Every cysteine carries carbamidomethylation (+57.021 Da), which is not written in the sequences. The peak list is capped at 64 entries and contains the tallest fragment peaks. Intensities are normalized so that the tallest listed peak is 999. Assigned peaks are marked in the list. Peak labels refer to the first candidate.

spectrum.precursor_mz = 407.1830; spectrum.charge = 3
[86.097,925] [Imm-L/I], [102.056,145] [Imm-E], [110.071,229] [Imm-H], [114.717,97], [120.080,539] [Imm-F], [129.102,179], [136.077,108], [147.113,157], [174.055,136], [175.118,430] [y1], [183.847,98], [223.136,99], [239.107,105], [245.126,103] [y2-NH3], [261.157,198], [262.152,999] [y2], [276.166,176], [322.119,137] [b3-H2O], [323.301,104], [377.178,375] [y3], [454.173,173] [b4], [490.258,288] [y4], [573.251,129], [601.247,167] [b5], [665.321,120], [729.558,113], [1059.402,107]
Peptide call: SDHNFELDSR
Certainty: very high, 99%
Molecular formula: C50H74N16O20; Monoisotopic mass: 1218.5265 Da; Precursor error: +0.5 ppm; Intensity explained: 70%; Backbone bonds with an ion: 6 of 9; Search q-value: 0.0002; From protein: Probable tRNA sulfurtransferase (thiI, Q04L36); Measured neutral mass: 1218.527 Da; Order taken from the database: S1-N4

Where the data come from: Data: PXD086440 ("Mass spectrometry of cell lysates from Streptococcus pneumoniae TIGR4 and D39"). The study covers Streptococcus pneumoniae TIGR4 and Streptococcus pneumoniae D39. Conditions of this sample: strain: TIGR4; genotype: wild type; material: cell lysate; extract: size-exclusion fractions 4-5, >10 kDa, SDS-PAGE band. Enzyme: trypsin. The measurements were made on Q Exactive HF.